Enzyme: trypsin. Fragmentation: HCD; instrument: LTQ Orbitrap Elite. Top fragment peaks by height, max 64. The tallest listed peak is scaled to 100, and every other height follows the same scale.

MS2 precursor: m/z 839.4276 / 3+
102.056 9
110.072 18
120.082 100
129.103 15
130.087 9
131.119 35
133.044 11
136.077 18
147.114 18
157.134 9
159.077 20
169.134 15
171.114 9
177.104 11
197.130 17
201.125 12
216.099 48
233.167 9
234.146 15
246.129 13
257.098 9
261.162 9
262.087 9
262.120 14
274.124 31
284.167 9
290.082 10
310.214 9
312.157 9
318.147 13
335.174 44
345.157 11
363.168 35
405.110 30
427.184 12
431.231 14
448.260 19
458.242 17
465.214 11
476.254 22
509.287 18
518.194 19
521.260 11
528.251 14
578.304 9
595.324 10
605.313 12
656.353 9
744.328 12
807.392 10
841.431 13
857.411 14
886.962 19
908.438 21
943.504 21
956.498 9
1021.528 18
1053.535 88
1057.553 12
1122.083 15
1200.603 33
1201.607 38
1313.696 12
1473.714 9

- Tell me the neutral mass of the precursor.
  2515.261 Da, i.e. (m/z − 1.00728) × 3.

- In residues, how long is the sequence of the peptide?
  Peptide length = 23 residues.

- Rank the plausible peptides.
  IC(+57.02)EDILSVLSDHLITSAQTGESK (99%)

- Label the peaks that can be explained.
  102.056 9 imm. E
110.072 18 imm. H
120.082 100 ?
129.103 15 y1-18
130.087 9 y1-17
131.119 35 ?
133.044 11 imm. C(cam)
136.077 18 ?
147.114 18 y1
157.134 9 ?
159.077 20 ?
169.134 15 ?
171.114 9 ?
177.104 11 ?
197.130 17 ?
201.125 12 ?
216.099 48 ?
233.167 9 ?
234.146 15 y2
246.129 13 a2
257.098 9 ?
261.162 9 ?
262.087 9 ?
262.120 14 ?
274.124 31 b2
284.167 9 ?
290.082 10 ?
310.214 9 ?
312.157 9 ?
318.147 13 ?
335.174 44 ?
345.157 11 ?
363.168 35 ?
405.110 30 C(+57.02)ED internal
427.184 12 ?
431.231 14 ?
448.260 19 ?
458.242 17 ?
465.214 11 ?
476.254 22 ?
509.287 18 ?
518.194 19 b4
521.260 11 y5
528.251 14 ?
578.304 9 ?
595.324 10 ?
605.313 12 ?
656.353 9 ?
744.328 12 ?
807.392 10 y8
841.431 13 ?
857.411 14 ?
886.962 19 y17^2
908.438 21 y9
943.504 21 y18^2
956.498 9 ?
1021.528 18 y10
1053.535 88 ?
1057.553 12 y20^2
1122.083 15 y21^2
1200.603 33 ?
1201.607 38 ?
1313.696 12 ?
1473.714 9 y14
Another precursor seems to contribute: TGGFLFPVLSESYMK/2 at m/z 838.43, with b2 159.077, b3 216.099, b4 363.168, b5 476.254, y4 528.251, y6 744.328, y7 857.411, y9 1053.535, y10 1200.603, y11 1313.696